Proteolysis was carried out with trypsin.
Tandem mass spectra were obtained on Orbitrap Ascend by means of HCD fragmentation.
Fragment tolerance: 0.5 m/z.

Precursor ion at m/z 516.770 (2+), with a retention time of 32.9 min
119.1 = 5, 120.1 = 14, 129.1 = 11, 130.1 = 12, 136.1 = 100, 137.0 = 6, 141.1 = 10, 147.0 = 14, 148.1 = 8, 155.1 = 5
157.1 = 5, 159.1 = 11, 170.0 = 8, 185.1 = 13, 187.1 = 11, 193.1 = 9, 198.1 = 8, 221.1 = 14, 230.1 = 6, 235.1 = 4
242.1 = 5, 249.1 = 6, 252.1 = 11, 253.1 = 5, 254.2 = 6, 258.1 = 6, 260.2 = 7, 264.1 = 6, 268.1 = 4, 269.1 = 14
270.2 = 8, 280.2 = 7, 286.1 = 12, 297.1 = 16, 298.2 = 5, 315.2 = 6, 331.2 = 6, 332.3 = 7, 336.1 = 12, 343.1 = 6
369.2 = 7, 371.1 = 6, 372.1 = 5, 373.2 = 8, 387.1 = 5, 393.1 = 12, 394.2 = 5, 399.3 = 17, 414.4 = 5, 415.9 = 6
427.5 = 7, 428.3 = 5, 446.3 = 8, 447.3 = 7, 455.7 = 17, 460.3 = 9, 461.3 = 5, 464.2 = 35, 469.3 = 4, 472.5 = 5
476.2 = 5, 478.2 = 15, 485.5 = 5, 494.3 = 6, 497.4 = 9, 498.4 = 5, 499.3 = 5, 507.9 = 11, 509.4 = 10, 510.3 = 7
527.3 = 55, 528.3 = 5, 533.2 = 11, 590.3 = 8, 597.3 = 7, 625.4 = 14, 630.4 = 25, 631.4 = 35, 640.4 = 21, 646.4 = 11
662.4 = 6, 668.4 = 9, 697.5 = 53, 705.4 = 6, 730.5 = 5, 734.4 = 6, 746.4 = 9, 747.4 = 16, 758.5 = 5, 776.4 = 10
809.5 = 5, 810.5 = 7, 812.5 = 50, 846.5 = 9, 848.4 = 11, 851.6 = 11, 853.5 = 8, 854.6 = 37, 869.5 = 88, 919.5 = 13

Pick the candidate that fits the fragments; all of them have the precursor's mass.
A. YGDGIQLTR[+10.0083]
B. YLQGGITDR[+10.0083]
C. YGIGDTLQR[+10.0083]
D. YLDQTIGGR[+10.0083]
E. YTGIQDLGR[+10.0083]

A: YGDGIQLTR[+10.0083]. The matched b and y ions number 14 for A, 5 for B, 7 for C, 5 for D and 4 for E.

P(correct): 99%
Labelled peaks:
185.1: y1
286.1: y2
399.3: y3
527.3: y4
640.4: y5
697.5: y6
812.5: y7
869.5: y8
221.1: b2
336.1: b3
393.1: b4
747.4: b7
848.4: b8
269.1: y2-NH3
509.4: y4-H2O
193.1: a2
478.2: a5
507.9: precursor-H2O++
528.3: y4 13C